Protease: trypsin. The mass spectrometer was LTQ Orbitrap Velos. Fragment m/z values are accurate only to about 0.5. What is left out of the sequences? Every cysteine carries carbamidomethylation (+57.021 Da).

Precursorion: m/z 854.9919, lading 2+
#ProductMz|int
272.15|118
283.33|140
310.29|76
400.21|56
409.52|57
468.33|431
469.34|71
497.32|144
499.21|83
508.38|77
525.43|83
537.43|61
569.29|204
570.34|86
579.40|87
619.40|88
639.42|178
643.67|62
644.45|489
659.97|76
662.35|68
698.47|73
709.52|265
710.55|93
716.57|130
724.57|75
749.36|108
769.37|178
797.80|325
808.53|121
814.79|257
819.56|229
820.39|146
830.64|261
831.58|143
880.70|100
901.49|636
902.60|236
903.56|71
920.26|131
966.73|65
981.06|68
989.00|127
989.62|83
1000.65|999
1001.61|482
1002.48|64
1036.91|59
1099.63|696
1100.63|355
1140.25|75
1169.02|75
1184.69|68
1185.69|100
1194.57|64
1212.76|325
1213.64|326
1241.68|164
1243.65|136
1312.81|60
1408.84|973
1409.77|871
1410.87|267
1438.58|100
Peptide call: DGKPVLVVANFTPVPR
Estimated confidence: 0.99
Runners-up: none
Formula: C79H129N21O21
Precursor mass error: +1.2 ppm
Intensity explained: 64%
Bonds covered: 11 of 15
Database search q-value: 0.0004
Annotation: y2 +PR (272.15); y4 +PV (468.33); y5 +T (569.29); y6 +F (716.57); y7 +N (830.64); y8 +A (901.49); y9 +V (1000.65); y10 +V (1099.63); y11 +L (1212.76); y13 +PV (1408.84); y15++ +GK (797.80); b5 (497.32); b7 +LV (709.52); b8 +V (808.53); b12 (1241.68); y6-H2O (698.47); b3-H2O (283.33); y5 isotope (570.34); b7 isotope (710.55); y7 isotope (831.58); y8 isotope (902.60); y9 isotope (1001.61); y10 isotope (1100.63); y13 isotope (1409.77)